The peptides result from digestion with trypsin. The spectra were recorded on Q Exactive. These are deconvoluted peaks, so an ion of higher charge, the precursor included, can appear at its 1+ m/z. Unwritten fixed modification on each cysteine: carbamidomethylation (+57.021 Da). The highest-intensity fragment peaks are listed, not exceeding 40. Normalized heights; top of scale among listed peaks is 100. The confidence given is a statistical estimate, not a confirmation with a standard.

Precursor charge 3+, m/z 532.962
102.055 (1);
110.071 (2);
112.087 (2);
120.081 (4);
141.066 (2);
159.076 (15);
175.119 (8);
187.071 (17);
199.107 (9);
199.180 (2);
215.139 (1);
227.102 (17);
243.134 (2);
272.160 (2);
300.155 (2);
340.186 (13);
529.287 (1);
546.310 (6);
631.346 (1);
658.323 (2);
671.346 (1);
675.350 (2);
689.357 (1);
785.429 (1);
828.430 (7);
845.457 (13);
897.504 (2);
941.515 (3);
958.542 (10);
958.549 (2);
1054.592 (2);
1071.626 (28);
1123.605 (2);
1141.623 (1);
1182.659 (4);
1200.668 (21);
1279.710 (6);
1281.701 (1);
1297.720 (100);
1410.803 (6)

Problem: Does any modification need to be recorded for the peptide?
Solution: No, there is none to report.

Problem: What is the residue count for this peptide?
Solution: Number of residues: 15.

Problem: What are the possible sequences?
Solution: DALPELLGLEAGSRR [near certain]

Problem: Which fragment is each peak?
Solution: 1297.720 y12, 1071.626 y10, 1200.668 y11, 187.071 b2, 227.102 int(PE), 159.076 a2, 845.457 y8, 340.186 int(LPE), 958.542 y9, 199.107 int(PE-28), 175.119 y1, 828.430 y8-17, 1410.803 y13, 1279.710 y12-18, 546.310 y5, 1182.659 y11-18, 941.515 y9-17, 658.323 y6-17, 300.155 b3, 112.087 imm(R-17), 1054.592 y10-17, 243.134 int(EL), 272.160 a3, 675.350 y6, 215.139 int(EL-28), 529.287 y5-17, 102.055 imm(E)

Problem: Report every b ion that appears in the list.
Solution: b2 and b3.